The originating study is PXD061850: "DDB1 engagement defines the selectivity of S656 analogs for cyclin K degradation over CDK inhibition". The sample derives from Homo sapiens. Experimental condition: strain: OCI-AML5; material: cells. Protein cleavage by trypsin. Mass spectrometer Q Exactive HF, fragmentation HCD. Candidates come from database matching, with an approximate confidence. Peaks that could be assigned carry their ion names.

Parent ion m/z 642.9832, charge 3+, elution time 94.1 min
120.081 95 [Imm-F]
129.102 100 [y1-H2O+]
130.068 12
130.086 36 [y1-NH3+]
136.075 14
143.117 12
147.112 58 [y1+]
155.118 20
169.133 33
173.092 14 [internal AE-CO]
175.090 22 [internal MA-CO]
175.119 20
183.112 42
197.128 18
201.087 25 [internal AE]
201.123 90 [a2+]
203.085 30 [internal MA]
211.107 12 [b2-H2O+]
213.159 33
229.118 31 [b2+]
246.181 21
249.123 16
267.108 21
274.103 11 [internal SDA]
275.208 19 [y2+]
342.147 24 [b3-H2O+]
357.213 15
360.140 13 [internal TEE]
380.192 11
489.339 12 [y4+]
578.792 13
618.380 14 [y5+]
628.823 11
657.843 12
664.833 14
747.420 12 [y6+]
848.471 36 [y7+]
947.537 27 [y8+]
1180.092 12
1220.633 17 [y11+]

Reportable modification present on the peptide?
No modifications to list.

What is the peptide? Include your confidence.
1. EVMAEFSDAVTEETLKK: 99%

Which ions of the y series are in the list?
y1, y2, y4, y5, y6, y7, y8 and y11.